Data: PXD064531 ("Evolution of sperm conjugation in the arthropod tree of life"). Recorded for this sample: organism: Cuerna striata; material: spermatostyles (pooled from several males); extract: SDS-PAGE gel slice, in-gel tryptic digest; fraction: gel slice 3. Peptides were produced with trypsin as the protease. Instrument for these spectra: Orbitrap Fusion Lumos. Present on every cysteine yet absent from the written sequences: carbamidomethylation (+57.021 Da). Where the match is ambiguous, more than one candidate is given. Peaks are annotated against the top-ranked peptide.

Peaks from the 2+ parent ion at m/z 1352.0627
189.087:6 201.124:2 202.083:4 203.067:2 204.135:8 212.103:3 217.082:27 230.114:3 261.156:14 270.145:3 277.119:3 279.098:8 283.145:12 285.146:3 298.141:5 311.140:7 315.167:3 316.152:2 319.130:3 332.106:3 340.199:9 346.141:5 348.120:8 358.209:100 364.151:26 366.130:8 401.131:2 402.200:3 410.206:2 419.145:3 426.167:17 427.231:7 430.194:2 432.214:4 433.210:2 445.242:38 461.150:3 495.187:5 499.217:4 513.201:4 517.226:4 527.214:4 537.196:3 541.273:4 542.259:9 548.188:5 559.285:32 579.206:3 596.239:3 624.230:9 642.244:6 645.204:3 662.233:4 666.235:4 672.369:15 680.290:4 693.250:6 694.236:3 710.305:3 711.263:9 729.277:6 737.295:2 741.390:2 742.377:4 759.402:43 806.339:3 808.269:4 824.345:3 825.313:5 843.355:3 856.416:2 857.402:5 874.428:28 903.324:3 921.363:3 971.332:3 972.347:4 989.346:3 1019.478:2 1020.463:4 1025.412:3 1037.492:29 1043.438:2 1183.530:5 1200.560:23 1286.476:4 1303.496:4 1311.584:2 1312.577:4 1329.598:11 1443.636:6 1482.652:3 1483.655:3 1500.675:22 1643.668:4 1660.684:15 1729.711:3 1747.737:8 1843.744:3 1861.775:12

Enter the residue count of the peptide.
Length: 24 residues.

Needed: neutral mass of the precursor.
Subtract 1.00728 from the m/z and multiply the result by 2: 2702.111 Da.

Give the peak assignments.
mz,ion
204.135,y2+ +GK
261.156,y3+ +G
358.209,y4+ +P
445.242,y5+ +S
559.285,y6+ +N
672.369,y7+ +L
759.402,y8+ +S
874.428,y9+ +D
1037.492,y10+ +Y
1200.560,y11+ +Y
1329.598,y12+ +E
1443.636,y13+ +N
1500.675,y14+ +G
1660.684,y15+ +C
1747.737,y16+ +S
1861.775,y17+ +N
217.082,b2+ +SE
364.151,b3+ +F
527.214,b4+ +Y
642.244,b5+ +D
729.277,b6+ +S
1043.438,b9+ +LNS
340.199,y4-H2O+
427.231,y5-H2O+
541.273,y6-H2O+
542.259,y6-NH3+
741.390,y8-H2O+
742.377,y8-NH3+
856.416,y9-H2O+
857.402,y9-NH3+
1019.478,y10-H2O+
1020.463,y10-NH3+
1183.530,y11-NH3+
1311.584,y12-H2O+
1312.577,y12-NH3+
1482.652,y14-H2O+
1643.668,y15-NH3+
1729.711,y16-H2O+
1843.744,y17-H2O+
346.141,b3-H2O+
624.230,b5-H2O+
711.263,b6-H2O+
824.345,b7-H2O+
189.087,a2+
499.217,a4+
201.124,int(SL)
202.083,int(NS)
203.067,int(DS)
212.103,int(PGG)
277.119,int(EF)
279.098,int(YD)
283.145,int(FY-CO)
298.141,int(DSL-H2O)
311.140,int(FY)
315.167,int(SLN)
316.152,int(DSL)
332.106,int(CGN)
348.120,int(YDS-H2O)
366.130,int(YDS)
402.200,int(SLNS)
426.167,int(FYD)
430.194,int(DSLN)
513.201,int(FYDS)
1483.655,y14-H2O+ isotope

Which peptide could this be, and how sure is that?
1) SEFYDSLNSCGNEYYDSLNSPGGK - 0.99

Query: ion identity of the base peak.
The peak at m/z 358.209 belongs to y4+, i.e. the last 4 residues (PGGK), charge 1+.

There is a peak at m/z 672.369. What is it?
Peak at m/z 672.369, assigned y7+: the last 7 residues (LNSPGGK), charge 1+.

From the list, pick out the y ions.
y2, y3, y4, y5, y6, y7, y8, y9, y10, y11, y12, y13, y14, y15, y16 and y17.

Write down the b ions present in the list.
b2, b3, b4, b5, b6 and b9.